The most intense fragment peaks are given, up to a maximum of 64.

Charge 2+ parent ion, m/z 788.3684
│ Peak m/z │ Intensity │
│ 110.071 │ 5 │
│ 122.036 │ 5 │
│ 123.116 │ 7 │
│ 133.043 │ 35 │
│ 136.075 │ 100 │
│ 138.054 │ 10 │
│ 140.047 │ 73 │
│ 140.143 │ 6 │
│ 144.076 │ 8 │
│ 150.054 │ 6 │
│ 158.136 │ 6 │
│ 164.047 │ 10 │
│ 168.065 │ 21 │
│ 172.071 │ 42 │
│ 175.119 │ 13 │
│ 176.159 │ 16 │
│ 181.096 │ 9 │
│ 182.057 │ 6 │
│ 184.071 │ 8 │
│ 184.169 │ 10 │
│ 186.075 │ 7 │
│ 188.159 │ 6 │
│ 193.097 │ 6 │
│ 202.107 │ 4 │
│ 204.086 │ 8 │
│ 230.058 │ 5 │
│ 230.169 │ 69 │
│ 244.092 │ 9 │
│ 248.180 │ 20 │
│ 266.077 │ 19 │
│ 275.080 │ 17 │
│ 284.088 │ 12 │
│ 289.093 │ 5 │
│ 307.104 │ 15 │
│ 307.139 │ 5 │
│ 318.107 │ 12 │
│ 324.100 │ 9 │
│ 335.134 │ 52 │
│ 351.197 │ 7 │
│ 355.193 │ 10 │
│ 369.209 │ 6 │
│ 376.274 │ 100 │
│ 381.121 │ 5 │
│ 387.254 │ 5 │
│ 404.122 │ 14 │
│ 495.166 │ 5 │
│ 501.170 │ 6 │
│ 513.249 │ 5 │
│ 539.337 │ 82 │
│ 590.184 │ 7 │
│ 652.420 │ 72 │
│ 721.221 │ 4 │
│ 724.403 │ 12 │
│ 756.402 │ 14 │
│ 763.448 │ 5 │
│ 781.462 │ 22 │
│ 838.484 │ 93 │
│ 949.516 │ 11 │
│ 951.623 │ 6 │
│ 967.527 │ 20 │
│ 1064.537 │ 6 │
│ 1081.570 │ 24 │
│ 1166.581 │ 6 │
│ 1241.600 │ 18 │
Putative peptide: NGYC[Carbamidomethyl]NEGELYK[TMT6plex]
Match probability: 0.99
Molecular formula: C65[13C]4H103N16[15N]O23S
Mass error: -1.0 ppm
Bonds covered: 9 of 10
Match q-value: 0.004
From protein: Nematocyst expressed protein 4 (v1g239676, A7RNZ0)
Position in protein: 170-180
Measured neutral mass: 1574.722 Da
Stretches of unproven order: N1-G2
Matched peaks:
m/z 376.27: y1
m/z 539.34: y2
m/z 652.42: y3
m/z 781.46: y4
m/z 838.48: y5
m/z 967.53: y6
m/z 1081.57: y7
m/z 1241.60: y8
m/z 172.07: b2
m/z 335.13: b3
m/z 495.17: b4
m/z 763.45: y4-H2O
m/z 949.52: y6-H2O
m/z 1064.54: y7-NH3
m/z 318.11: b3-NH3
m/z 721.22: b6-NH3
m/z 144.08: a2
m/z 307.14: a3
m/z 244.09: NE internal
m/z 275.08: C[Carbamidomethyl]N internal
m/z 324.10: YC[Carbamidomethyl] internal
m/z 381.12: GYC[Carbamidomethyl] internal
m/z 404.12: C[Carbamidomethyl]NE internal
m/z 133.04: imm. C(cam)
m/z 136.08: imm. Y
m/z 230.17: tag ion

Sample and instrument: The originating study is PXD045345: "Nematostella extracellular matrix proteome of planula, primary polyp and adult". The sample material stems from Nematostella vectensis. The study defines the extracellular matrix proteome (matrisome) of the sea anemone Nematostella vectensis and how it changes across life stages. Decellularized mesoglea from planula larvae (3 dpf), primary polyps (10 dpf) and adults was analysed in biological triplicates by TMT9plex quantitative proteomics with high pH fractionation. Sample conditions: material: decellularized mesoglea (extracellular matrix). The peptides come from proteins digested with trypsin. Instrument | Q Exactive.